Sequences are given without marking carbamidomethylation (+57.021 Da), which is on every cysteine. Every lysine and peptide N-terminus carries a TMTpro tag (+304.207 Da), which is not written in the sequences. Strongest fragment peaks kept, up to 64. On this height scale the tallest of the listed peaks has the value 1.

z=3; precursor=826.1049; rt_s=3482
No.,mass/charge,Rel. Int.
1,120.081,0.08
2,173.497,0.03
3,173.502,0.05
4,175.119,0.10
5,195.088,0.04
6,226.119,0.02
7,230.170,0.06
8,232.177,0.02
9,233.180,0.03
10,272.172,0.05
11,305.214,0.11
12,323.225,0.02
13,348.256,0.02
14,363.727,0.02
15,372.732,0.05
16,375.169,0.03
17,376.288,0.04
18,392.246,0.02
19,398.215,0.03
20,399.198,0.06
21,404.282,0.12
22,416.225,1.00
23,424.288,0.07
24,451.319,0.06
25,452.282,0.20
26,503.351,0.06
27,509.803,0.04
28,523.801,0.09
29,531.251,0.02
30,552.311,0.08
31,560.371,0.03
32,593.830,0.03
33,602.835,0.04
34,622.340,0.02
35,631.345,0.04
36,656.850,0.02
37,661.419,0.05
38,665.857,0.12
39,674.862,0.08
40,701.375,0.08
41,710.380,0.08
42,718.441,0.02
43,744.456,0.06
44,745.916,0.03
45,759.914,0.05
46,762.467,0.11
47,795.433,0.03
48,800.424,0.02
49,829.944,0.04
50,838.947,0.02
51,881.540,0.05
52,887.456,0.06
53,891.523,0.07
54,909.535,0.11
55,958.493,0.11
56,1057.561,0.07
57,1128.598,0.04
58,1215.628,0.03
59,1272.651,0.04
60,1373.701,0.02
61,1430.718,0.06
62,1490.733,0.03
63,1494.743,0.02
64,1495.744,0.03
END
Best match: VVGTTFHGTGSAVASVAVDPSGR - 99%
Modifications: only the fixed ones; Theoretical neutral mass: 2475.3042 Da; Explained intensity: 78%; Species: Rattus norvegicus
What each peak is: 120.08 imm(F); 175.12 y1; 195.09 internal-HG; 305.21 cleaved tag; 376.29 a1; 398.22 y4-H2O; 399.20 y4-NH3; 404.28 b1; 416.23 y4; 503.35 b2; 523.80 b7++; 531.25 y5; 552.31 b8++; 560.37 b3; 593.83 b9-H2O++; 602.84 b9++; 622.34 b10-H2O++; 631.35 b10++; 661.42 b4; 665.86 b11-H2O++; 674.86 b11++; 701.38 b12-H2O++; 710.38 b12++; 744.46 b5-H2O; 759.91 b13++; 762.47 b5; 795.43 b14++; 800.42 y8; 829.94 b15-H2O++; 838.95 b15++; 881.54 a6; 887.46 y9; 891.52 b6-H2O; 909.54 b6; 958.49 y10; 1057.56 y11; 1128.60 y12; 1215.63 y13; 1272.65 y14; 1373.70 y15; 1430.72 y16

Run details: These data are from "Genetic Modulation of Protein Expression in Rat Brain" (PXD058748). The material is from Rattus norvegicus. For digestion, trypsin was used. Recorded with HCD fragmentation (instrument: Orbitrap Fusion).